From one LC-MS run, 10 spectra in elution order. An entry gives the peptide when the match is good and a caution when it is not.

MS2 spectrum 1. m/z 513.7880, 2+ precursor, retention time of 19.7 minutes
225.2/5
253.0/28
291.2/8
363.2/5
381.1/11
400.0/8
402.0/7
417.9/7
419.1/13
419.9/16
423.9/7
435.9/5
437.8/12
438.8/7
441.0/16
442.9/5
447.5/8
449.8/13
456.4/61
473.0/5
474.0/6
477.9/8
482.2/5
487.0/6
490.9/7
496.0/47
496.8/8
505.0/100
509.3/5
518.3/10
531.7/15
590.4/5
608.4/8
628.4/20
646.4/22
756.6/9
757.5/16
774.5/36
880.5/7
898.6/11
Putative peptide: (-17.03)-QLRQAGVSGK
Est. probability: 80%
Neutral mass: 1025.561 Da
Identified fragments: [(225.2, "b2"), (291.2, "y3"), (363.2, "b3-H2O"), (381.1, "b3"), (402.0, "y8++"), (441.0, "b9++"), (505.0, "precursor-H2O++"), (509.3, "b4"), (518.3, "y6"), (628.4, "y7-H2O"), (646.4, "y7"), (880.5, "b9"), (898.6, "y9-NH3")]

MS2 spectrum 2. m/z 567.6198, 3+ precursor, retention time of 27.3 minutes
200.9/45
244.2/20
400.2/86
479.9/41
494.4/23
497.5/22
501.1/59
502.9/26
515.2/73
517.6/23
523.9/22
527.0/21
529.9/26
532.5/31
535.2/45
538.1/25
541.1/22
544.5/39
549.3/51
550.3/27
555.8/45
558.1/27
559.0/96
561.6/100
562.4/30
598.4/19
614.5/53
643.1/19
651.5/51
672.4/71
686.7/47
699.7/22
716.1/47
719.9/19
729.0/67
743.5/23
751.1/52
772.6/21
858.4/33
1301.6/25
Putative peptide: AGSESIAEDVQVDPRK
Est. probability: 85%
PTMs: none | Formula: C70H117N21O28 | Calculated monoisotopic mass: 1699.8377 Da | Neutral mass: 1699.838 Da
Identified fragments: [(200.9, "y3++"), (400.2, "y3"), (515.2, "y4"), (535.2, "b11-H2O++"), (538.1, "y15-H2O+++"), (544.5, "b11++"), (561.6, "precursor-H2O+++"), (598.4, "b7-H2O"), (614.5, "y5"), (651.5, "b13++"), (699.7, "b14++"), (743.5, "y13++"), (1301.6, "b13")]

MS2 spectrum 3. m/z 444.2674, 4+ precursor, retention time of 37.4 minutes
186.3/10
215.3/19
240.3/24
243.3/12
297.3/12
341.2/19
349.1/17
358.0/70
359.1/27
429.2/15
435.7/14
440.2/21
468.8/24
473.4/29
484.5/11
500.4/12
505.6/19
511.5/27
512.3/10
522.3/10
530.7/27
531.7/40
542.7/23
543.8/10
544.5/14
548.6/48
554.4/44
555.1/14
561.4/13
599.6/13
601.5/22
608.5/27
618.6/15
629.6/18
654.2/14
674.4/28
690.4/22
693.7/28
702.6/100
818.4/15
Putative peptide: unassigned
Neutral mass: 1773.040 Da

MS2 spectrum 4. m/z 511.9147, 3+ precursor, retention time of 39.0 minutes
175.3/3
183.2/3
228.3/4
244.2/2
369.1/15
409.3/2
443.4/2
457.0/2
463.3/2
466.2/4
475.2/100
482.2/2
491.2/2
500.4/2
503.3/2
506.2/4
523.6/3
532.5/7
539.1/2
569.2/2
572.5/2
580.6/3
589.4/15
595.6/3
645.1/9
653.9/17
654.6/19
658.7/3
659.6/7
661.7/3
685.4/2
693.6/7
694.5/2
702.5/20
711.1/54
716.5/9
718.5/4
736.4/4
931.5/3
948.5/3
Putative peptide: INENDPDYIRER
Est. probability: 98%
PTMs: none | Formula: C64H100N20O24 | Calculated monoisotopic mass: 1532.7219 Da | Neutral mass: 1532.722 Da
Identified fragments: [(175.3, "y1"), (228.3, "b2"), (369.1, "y5++"), (475.2, "y7++"), (532.5, "y8++"), (569.2, "b5-NH3"), (589.4, "y9++"), (645.1, "y10-H2O++"), (653.9, "y10++"), (711.1, "y11++"), (718.5, "y5-H2O"), (736.4, "y5"), (948.5, "y7")]

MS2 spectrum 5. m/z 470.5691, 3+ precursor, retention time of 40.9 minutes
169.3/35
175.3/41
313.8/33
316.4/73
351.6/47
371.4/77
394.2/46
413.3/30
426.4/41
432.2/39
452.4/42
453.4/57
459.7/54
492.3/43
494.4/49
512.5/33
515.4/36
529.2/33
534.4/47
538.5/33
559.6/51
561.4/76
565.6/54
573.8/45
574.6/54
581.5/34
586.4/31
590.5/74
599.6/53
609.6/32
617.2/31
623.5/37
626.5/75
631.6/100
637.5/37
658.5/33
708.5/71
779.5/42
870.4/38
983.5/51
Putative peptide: HNLEHAFSVAER
Est. probability: 55%
Neutral mass: 1408.685 Da
Identified fragments: [(175.3, "y1"), (316.4, "b5++"), (351.6, "b6++"), (494.4, "b4"), (561.4, "y5"), (708.5, "y6"), (779.5, "y7")]

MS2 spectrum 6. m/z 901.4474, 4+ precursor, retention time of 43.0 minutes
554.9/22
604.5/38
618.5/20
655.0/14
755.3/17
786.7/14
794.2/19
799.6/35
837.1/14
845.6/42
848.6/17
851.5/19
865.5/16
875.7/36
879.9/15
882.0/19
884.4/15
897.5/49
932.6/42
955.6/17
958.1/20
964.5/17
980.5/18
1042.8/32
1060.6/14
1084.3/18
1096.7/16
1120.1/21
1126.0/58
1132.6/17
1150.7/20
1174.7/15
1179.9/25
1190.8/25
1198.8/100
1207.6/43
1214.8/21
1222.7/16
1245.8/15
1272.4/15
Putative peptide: unknown
Neutral mass: 3601.760 Da

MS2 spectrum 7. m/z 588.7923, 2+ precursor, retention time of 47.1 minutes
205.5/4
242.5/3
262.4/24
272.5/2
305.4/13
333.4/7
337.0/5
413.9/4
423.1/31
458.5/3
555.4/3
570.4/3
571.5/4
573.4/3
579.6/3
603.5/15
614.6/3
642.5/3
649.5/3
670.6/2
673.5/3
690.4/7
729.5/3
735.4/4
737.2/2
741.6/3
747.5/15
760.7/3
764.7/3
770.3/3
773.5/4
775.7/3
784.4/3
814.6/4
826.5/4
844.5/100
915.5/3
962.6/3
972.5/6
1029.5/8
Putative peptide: no confident match
Neutral mass: 1175.570 Da

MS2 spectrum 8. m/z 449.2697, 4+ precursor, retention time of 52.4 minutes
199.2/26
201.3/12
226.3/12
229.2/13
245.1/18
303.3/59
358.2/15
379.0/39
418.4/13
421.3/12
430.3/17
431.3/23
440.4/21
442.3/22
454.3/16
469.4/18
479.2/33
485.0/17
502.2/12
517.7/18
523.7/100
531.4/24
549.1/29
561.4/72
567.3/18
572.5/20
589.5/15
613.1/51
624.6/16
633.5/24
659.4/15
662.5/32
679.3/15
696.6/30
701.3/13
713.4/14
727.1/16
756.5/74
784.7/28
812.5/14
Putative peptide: ILDEVKLQVPKLDQR
Est. probability: 95%
PTMs: none | Formula: C80H140N22O24 | Calculated monoisotopic mass: 1793.0411 Da | Neutral mass: 1793.050 Da
Identified fragments: [(199.2, "a2"), (303.3, "y2"), (379.0, "y6++"), (418.4, "y3"), (442.3, "y11+++"), (523.7, "y13+++"), (531.4, "y4"), (549.1, "y9++"), (561.4, "y14+++"), (613.1, "y10++"), (659.4, "y5"), (662.5, "y11++"), (727.1, "y12++"), (756.5, "y6"), (784.7, "y13++")]

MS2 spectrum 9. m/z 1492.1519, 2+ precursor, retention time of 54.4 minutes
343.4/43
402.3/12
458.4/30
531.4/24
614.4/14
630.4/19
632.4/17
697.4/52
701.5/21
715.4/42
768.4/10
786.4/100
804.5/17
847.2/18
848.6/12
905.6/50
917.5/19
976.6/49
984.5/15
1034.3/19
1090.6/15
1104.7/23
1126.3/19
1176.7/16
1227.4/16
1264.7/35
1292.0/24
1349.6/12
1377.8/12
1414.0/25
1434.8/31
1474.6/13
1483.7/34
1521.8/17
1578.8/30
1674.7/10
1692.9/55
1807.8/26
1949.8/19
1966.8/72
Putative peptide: unidentified
Neutral mass: 2982.289 Da

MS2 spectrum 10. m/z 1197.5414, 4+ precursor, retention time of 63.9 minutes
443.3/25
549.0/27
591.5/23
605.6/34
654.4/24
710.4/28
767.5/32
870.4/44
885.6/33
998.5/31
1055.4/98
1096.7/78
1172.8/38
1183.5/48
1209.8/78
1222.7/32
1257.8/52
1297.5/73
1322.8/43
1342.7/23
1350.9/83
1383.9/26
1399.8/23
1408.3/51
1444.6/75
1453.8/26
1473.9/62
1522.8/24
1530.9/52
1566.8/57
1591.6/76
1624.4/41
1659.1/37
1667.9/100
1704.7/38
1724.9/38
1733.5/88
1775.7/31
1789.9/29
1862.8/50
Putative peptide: not identified
Neutral mass: 4786.136 Da

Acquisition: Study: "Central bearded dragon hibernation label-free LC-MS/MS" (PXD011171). The origin of the sample is Pogona vitticeps. The study profiles transcriptome and proteome changes across the hibernation season in a reptile, the central bearded dragon. Brain, heart and skeletal muscle were taken from three male animals per time point; proteomics compared late hibernation with 2 months post-arousal using label-free quantification. Protease used: trypsin. What were the spectra measured on? Orbitrap Fusion Lumos. The fragment scans are low resolution (about ±0.5 m/z).